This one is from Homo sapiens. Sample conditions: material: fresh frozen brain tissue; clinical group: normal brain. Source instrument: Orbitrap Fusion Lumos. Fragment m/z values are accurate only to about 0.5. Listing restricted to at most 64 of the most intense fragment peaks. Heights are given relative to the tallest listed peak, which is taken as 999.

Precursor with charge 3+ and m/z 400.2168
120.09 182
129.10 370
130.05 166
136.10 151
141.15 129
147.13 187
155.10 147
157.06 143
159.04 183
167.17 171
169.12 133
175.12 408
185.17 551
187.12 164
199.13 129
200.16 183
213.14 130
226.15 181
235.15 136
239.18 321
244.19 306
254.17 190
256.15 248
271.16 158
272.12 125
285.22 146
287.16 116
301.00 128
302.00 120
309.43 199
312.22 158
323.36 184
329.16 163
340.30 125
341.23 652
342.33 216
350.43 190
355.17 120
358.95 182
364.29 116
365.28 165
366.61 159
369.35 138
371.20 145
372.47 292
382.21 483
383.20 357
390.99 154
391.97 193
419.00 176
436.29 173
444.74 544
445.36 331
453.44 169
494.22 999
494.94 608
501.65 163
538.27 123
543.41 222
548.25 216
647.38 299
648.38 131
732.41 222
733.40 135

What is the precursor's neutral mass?
M = (m/z − 1.00728) × 3 = 1197.629 Da.

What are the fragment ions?
y1 +K 147.13; y2 +P 244.19; y3 +P 341.23; y9^2+ 543.41; b2 +LV 213.14; b3 +R 369.35; y1-H2O 129.10; y2-H2O 226.15; y8-H3PO4^2+ 444.74; a2 or b3^2+ 185.17; y8^2+ or y9-H3PO4^2+ 494.22

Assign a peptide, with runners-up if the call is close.
LVRPPQS[+79.9663]PPK
Chance of being right: 99%